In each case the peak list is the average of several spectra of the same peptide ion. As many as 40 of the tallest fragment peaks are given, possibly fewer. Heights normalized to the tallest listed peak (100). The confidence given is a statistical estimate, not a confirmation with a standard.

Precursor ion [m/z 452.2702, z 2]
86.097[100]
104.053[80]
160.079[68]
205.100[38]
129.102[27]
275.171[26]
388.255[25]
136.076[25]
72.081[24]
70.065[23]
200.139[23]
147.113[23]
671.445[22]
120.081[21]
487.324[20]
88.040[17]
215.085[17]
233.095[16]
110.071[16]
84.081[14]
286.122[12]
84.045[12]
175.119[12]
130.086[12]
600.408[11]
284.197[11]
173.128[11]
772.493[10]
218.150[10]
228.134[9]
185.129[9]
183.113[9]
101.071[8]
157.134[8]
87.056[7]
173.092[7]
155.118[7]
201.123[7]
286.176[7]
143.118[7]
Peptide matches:
#1 MTAIVLGAK (prob. 99%)
Formula: C40H74N10O11S; Calculated mass: 902.5259 Da; Cleavages seen: 8 of 8; From protein: Tryptophan-specific transport protein (mtr, P0AAD2); Residues: 152-160; Order taken from the database: none
What each peak is: 147.113 y1, 218.150 y2, 275.171 y3, 388.255 y4, 487.324 y5, 600.408 y6, 671.445 y7, 772.493 y8, 233.095 b2, 129.102 y1-H2O, 130.086 y1-NH3, 200.139 y2-H2O, 201.123 y2-NH3, 215.085 b2-H2O, 286.122 b3-H2O, 205.100 a2, 157.134 int(AI-CO), 173.092 int(TA), 185.129 int(AI), 284.197 int(AIV), 286.176 int(TAI), 72.081 imm. V, 84.081 imm. K-NH3, 86.097 imm. L/I, 104.053 imm. M

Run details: The sample originates from Escherichia coli. Fragmentation was carried out by HCD.